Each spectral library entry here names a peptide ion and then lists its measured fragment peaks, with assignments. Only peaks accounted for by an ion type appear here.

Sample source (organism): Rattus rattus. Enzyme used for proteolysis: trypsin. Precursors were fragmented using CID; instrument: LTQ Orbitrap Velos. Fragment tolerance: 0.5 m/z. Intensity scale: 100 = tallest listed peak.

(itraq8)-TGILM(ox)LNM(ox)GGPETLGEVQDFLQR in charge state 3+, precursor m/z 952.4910
303.19 ... 8 [y(2)], 406.38 ... 6 [b(1)], 416.32 ... 12 [y(3)]
563.37 ... 17 [y(4)], 564.39 ... 6 [y(4) isotope], 576.40 ... 15 [b(3)]
678.44 ... 31 [y(5)], 679.42 ... 12 [y(5) isotope], 689.57 ... 19 [b(4)]
776.21 ... 13 [b(12)++], 789.55 ... 7 [y(6)-NH3], 806.54 ... 56 [y(6)]
807.56 ... 22 [y(6) isotope], 817.69 ... 48 [b(13)-H2O++], 823.66 ... 7 [y(15)++]
826.81 ... 24 [b(13)++], 836.58 ... 22 [b(5)], 837.63 ... 7 [b(5) isotope]
874.27 ... 56 [b(14)-H2O++], 905.57 ... 40 [y(7)], 906.61 ... 19 [y(7) isotope]
911.77 ... 14 [b(15)++], 976.02 ... 11 [b(16)++], 1025.84 ... 19 [b(17)++]
1034.59 ... 18 [y(8)], 1035.65 ... 9 [y(8) isotope], 1063.71 ... 15 [b(7)]
1064.74 ... 7 [b(7) isotope], 1073.64 ... 9 [y(9)-H2O], 1089.83 ... 10 [b(18)++]
1091.66 ... 100 [y(9)], 1092.64 ... 48 [y(9) isotope], 1204.74 ... 17 [y(10)]
1205.74 ... 10 [y(10) isotope], 1220.95 ... 17 [b(20)++], 1267.77 ... 12 [b(9)]
1268.77 ... 11 [b(9) isotope], 1277.45 ... 18 [b(21)++], 1305.67 ... 11 [y(11)]
1324.71 ... 44 [b(10)], 1325.66 ... 20 [b(10) isotope], 1341.50 ... 15 [b(22)++]
1550.86 ... 6 [b(12)], 1764.90 ... 8 [b(14)], 1765.93 ... 6 [b(14) isotope]
Certainty: very strong, 99%